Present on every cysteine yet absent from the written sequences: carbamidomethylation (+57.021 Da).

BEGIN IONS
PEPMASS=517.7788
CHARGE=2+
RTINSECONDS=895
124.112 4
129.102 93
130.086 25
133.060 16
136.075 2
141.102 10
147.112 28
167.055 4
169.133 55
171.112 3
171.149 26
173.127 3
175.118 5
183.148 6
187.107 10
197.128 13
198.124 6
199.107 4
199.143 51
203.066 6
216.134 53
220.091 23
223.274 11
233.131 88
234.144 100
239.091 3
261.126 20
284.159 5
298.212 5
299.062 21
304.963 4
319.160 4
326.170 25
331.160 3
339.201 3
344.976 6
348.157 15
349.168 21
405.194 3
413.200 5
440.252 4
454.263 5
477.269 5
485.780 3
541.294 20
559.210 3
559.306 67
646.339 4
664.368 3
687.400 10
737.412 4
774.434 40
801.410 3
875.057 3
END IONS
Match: M[+15.9949]ISKPIDSK - 99%
Mods: oxidation on M1 | Intensity explained: 68% | Cleavages seen: 6 of 8 | Protein match: Structural maintenance of chromosomes flexible hinge domain-containing protein 1 (Smchd1, Q6P5D8) | Location: 252-260 | Taxon: Mus musculus | Residues whose order the peaks leave open: M1-I2, P5-I6
Annotation: 129.10 -> y(1)-H2O | 130.09 -> y(1)-NH3 | 147.11 -> y(1) | 197.13 -> b(2)-CH4SO | 203.07 -> int(DS) | 216.13 -> y(2)-H2O | 233.13 -> a(2) | 234.14 -> y(2) | 261.13 -> b(2) | 284.16 -> b(3)-CH4SO | 326.17 -> int(PID) | 331.16 -> y(3)-H2O | 348.16 -> b(3) | 349.17 -> y(3) | 413.20 -> int(PIDS) | 454.26 -> int(KPID) | 485.78 -> parent-CH4SO^2+ | 541.29 -> y(5)-H2O | 559.31 -> y(5) | 687.40 -> y(6) | 737.41 -> b(7)-CH4SO | 774.43 -> y(7) | 801.41 -> b(7)

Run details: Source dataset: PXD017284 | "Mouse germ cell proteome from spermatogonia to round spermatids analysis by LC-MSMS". Taxonomy: Mus musculus. Experimental condition: material: male germ cells; fraction: fraction 3. Proteins were subjected to digestion with trypsin. Acquisition details: instrument Q Exactive HF, fragmentation HCD.